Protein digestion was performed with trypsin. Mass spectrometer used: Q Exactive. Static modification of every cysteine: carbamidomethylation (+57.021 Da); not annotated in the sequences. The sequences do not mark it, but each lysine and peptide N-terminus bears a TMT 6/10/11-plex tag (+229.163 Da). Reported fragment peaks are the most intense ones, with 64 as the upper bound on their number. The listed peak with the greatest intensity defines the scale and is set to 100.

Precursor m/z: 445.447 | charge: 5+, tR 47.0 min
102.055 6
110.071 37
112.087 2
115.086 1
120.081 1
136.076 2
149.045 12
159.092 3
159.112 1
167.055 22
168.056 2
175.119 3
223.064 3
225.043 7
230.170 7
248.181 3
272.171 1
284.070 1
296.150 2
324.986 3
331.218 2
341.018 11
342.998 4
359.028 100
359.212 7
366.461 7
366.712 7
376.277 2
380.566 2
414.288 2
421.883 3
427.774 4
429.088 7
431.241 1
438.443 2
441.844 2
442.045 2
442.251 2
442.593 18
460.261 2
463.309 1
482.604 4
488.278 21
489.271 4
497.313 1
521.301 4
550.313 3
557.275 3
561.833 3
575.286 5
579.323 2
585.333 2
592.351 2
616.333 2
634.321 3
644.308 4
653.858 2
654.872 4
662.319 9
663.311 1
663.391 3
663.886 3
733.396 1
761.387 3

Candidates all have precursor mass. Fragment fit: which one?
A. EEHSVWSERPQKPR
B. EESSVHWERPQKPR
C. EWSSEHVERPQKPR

Which one? B, EESSVHWERPQKPR. Matched b and y ion counts: 6 for A, 14 for B and 5 for C.

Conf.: 0.99
Assigned peaks: {"imm(E)": 102.06, "imm(H)": 110.07, "imm(R-17)": 112.09, "imm(W)": 159.09, "y1": 175.12, "tag ion": 230.17, "y2": 272.17, "a1": 331.22, "b1": 359.21, "y7^3+": 380.57, "y5^2+": 427.77, "prec-18^5+": 441.84, "prec-17^5+": 442.05, "y8^3+": 442.59, "a2": 460.26, "y9^3+": 488.28, "y6-17^2+": 497.31, "y10^3+": 521.30, "y11^3+": 550.31, "b3-18": 557.28, "y7-17^2+": 561.83, "b3": 575.29, "y12^3+": 579.32, "a4": 634.32, "b4-18": 644.31, "y8-17^2+": 654.87, "b4": 662.32, "y8^2+": 663.39, "a5": 733.40, "b5": 761.39}